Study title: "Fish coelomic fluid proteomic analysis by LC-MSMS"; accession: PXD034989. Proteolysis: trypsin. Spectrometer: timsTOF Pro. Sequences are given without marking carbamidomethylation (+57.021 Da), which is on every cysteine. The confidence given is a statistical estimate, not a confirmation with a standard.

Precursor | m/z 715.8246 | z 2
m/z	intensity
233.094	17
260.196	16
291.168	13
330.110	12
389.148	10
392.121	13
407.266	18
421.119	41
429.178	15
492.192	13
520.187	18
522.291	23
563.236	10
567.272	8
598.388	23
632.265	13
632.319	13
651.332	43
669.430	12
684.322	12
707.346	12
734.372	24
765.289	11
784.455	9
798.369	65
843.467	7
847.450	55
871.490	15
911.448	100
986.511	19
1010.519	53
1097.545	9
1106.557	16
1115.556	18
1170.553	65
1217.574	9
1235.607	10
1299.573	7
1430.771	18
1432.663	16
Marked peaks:
260.20  y2
407.27  y3
522.29  y4
651.33  y5
798.37  y6
911.45  y7
1010.52  y8
1170.55  y9
421.12  b3
520.19  b4
734.37  y6-CH4SO
847.45  y7-CH4SO
1106.56  y9-CH4SO
233.09  a2
492.19  a4
389.15  int(ECV)
What it could be:
1. MECVLM[Oxidation]EDFLK, probability 0.99
Theoretical neutral mass: 1429.6291 Da